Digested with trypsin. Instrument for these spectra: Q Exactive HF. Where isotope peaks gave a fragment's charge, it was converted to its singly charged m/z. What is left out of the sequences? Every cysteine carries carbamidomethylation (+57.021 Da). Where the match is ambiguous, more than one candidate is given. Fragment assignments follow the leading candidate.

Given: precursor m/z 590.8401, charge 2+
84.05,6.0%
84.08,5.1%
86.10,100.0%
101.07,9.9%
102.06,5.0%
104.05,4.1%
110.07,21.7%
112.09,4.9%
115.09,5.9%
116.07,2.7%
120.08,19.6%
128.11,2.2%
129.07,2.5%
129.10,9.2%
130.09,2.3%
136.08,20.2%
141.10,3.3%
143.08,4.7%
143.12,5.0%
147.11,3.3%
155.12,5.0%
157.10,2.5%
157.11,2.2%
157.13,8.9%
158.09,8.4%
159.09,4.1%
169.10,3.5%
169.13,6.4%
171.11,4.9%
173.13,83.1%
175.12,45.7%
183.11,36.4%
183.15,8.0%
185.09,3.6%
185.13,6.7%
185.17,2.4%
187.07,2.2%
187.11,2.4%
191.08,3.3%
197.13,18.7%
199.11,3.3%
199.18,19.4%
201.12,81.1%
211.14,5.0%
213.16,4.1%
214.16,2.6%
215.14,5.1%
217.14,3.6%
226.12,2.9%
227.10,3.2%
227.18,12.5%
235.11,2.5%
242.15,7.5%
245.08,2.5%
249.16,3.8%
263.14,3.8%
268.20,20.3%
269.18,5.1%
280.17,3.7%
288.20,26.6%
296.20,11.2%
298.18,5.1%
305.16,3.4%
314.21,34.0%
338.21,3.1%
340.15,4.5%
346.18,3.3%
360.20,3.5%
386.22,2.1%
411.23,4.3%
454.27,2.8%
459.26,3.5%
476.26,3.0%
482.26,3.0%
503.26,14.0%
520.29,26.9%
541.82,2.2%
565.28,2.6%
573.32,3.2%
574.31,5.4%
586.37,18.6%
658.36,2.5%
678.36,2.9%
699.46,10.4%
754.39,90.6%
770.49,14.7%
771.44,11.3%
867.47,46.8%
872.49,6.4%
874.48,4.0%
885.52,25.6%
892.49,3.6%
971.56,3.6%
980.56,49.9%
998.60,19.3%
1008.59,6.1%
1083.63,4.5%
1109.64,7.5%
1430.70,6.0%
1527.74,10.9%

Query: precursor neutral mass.
(m/z − 1.00728) × 2 = 1179.666 Da.

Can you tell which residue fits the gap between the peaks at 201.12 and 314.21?
Difference 113.09, in line with leucine or isoleucine (L/I) (residue mass 113.08).

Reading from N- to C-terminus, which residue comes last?
R (arginine).

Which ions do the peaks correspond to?
86.10 -> immonium L/I, 112.09 -> immonium R-NH3, 120.08 -> immonium F, 136.08 -> immonium Y, 141.10 -> internal-AP-CO, 157.11 -> y_1-H2O, 158.09 -> y_1-NH3, 169.10 -> internal-AP, 171.11 -> internal-PT-CO, 173.13 -> a_2, 175.12 -> y_1, 183.11 -> b_2-H2O, 185.17 -> internal-VL-CO, 199.11 -> internal-PT, 199.18 -> internal-LL-CO, 201.12 -> b_2, 213.16 -> internal-VL, 227.18 -> internal-LL, 235.11 -> internal-YA, 296.20 -> b_3-H2O, 305.16 -> y_2-NH3, 314.21 -> b_3, 346.18 -> internal-PTF, 482.26 -> y_8-NH3^2, 503.26 -> y_4-NH3, 520.29 -> y_4, 573.32 -> y_5-H2O, 574.31 -> y_5-NH3, 754.39 -> y_6, 867.47 -> y_7, 980.56 -> y_8

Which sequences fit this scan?
TVLLYAPTFR
Probability correct: 0.99

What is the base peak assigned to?
At m/z 86.10: immonium L/I, corresponding to the immonium ion of leucine or isoleucine.

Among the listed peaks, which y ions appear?
y1, y4, y6, y7 and y8.

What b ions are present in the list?
b2 and b3.